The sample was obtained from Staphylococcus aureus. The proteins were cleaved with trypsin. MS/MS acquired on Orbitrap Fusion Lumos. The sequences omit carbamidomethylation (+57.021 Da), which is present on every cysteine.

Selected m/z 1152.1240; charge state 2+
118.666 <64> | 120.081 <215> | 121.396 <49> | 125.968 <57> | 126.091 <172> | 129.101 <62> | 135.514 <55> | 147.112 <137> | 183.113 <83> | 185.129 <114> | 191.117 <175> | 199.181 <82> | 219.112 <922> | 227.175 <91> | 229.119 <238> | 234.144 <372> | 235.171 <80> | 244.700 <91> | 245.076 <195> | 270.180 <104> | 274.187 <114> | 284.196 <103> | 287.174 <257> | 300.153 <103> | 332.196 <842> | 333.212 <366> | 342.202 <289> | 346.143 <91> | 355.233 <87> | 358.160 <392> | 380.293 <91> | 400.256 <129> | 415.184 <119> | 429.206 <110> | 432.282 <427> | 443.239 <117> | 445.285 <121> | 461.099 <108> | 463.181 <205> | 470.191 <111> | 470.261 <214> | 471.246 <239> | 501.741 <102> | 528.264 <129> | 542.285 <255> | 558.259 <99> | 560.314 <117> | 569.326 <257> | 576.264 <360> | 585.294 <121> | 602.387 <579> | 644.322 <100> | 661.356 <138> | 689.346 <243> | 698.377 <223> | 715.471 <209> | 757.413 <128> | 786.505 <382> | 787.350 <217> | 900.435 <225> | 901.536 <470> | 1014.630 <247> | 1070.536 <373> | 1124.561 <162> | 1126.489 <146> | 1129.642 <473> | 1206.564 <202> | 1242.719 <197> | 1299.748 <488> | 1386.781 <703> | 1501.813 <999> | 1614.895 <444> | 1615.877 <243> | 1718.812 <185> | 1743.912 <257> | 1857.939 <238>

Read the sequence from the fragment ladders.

Charge 2+ and m/z 1152.1240 put the neutral mass of the precursor at 2302.233 Da.

Here is the y series, read from the C-terminus and starting from water plus a proton (19.018):
y1 147.112: +128.094 = K
y2 234.144: +87.032 = S
y3 333.212: +99.068 = V
y4 432.282: +99.070 = V
y? 602.387: +170.105 = a gap that may be A + V, or G + L/I (this step gives no order)
y? 715.471: +113.084 = L/I
y? 786.505: +71.034 = A
y? 901.536: +115.031 = D
y? 1014.630: +113.094 = L/I
y? 1129.642: +115.012 = D
y? 1242.719: +113.077 = L/I
y? 1299.748: +57.029 = G
y? 1386.781: +87.033 = S
y? 1501.813: +115.032 = D
y? 1614.895: +113.082 = L/I
Remaining mass between the last y ion and MH+: 688.35 = a stretch that the mass alone does not identify

b series, reading in from the N-terminus, initial value a proton (1.007):
b2 219.112: +218.105 = a gap that may be A + F (this step gives no order)
b3 332.196: +113.084 = L/I
b4 445.285: +113.089 = L/I
b5 560.314: +115.029 = D
b6 689.346: +129.032 = E

That gives [218.105]LLDELDSGLDLDAL[170.105]VVSK; these steps do not settle the rest. L stands for leucine or isoleucine, which have the same mass.

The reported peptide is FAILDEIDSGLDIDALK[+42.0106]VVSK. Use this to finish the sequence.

218.105: FA, 218.106 by calculation
170.105: K[+42.0106], 170.106 by calculation
Peptide mass: 2302.231 Da (calculated).

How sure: 0.90
What each peak is:
y1: 147.112
y2: 234.144
y3: 333.212
y4: 432.282
y5: 602.387
y6: 715.471
y7: 786.505
y8: 901.536
y9: 1014.630
y10: 1129.642
y11: 1242.719
y12: 1299.748
y13: 1386.781
y14: 1501.813
y15: 1614.895
y16: 1743.912
b2: 219.112
b3: 332.196
b4: 445.285
b5: 560.314
b6: 689.346
y1-H2O: 129.101
a2: 191.117
a6: 661.356
internal-AI: 185.129
internal-IL-CO: 199.181
internal-IL: 227.175
internal-LD: 229.119
internal-DE: 245.076
internal-K[+42.0106]V: 270.180
internal-LK[+42.0106]: 284.196
internal-IDA: 300.153
internal-ILD: 342.202
internal-ALK[+42.0106]: 355.233
internal-LDE: 358.160
internal-DIDA: 415.184
internal-DALK[+42.0106]: 470.261
internal-ILDE: 471.246
imm. F: 120.081
imm. K(ac)-NH3: 126.091